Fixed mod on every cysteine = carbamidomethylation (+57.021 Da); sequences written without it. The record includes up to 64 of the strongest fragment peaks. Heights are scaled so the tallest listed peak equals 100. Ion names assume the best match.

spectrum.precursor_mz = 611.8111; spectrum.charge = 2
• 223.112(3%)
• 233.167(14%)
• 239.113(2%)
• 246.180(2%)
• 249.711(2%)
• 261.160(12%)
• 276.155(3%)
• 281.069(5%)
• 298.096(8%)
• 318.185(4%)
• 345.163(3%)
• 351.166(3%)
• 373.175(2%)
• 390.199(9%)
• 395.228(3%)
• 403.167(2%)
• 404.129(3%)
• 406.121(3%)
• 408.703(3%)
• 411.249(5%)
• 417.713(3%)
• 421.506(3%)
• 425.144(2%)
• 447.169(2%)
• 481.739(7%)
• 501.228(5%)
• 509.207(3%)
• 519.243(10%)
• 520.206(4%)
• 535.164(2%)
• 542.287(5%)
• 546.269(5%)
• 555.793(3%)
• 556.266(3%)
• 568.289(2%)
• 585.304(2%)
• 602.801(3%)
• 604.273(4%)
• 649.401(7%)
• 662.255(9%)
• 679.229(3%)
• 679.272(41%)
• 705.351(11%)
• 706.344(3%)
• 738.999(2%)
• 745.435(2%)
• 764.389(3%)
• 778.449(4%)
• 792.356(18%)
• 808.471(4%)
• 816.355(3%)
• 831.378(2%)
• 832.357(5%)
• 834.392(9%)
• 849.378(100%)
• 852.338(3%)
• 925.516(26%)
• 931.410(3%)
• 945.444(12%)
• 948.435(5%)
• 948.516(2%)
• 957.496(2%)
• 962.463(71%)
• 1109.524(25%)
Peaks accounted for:
  276.155 y2 +EK
  390.199 y3 +N
  519.243 y4 +E
  679.272 y5 +C
  792.356 y6 +L
  849.378 y7 +G
  962.463 y8 +L
  481.739 y8²⁺
  1109.524 y9 +F
  261.160 b2 +IF
  373.175 y3-NH3
  501.228 y4-H2O
  832.357 y7-NH3
  945.444 y8-NH3
  546.269 y9-H2O²⁺
  233.167 a2
  602.801 precursor-H2O²⁺
  403.167 internal-LCE
Best hit: IFLGLCENEK (almost certain, 99%)
Molecular formula: C54H87N13O17S
Share of listed intensity explained: 64%
Bond coverage: 8 of 9
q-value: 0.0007
Order taken from the database: E9-K10

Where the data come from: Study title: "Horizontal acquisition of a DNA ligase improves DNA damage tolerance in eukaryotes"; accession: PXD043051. Species: Adineta vaga. Conditions of this sample: material: whole animal soluble protein extract. Enzymatic digestion was performed using trypsin. The mass spectrometer used for acquisition was timsTOF Pro.